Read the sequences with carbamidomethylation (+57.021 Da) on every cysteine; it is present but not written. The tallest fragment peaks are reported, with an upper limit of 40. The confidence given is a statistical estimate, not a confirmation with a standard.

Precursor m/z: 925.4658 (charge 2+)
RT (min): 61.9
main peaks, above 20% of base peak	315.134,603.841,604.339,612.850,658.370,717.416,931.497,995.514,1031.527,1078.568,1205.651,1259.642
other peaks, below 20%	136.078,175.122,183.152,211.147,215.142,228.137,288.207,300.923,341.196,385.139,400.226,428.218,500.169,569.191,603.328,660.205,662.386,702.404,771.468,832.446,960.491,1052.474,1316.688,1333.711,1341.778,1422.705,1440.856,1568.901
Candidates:
1) AENLYDIANNLESN[Deamidated]LR | 55%
2) AENLYDIANN[Deamidated]LESNLR | 15%
3) AENLYDIAN[Deamidated]NLESNLR | 15%
The doubt is over which residue is modified.
From protein: UPF0342 protein BTBSAS_90085 (yheA, A0A1D2L2L8); Location: 2-17; Species: Brochothrix thermosphacta; Observed mass: 1848.917 Da
Explained peaks under the best match:
136.078 → imm(Y)
175.122 → y_1
288.207 → y_2
315.134 → b_3
400.226 → a_4
428.218 → b_4
960.491 → y_8
1031.527 → y_9
1259.642 → y_11
1422.705 → y_12

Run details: Peptides were generated by digestion with trypsin. Tandem mass spectra were obtained on Q Exactive HF-X by means of HCD fragmentation.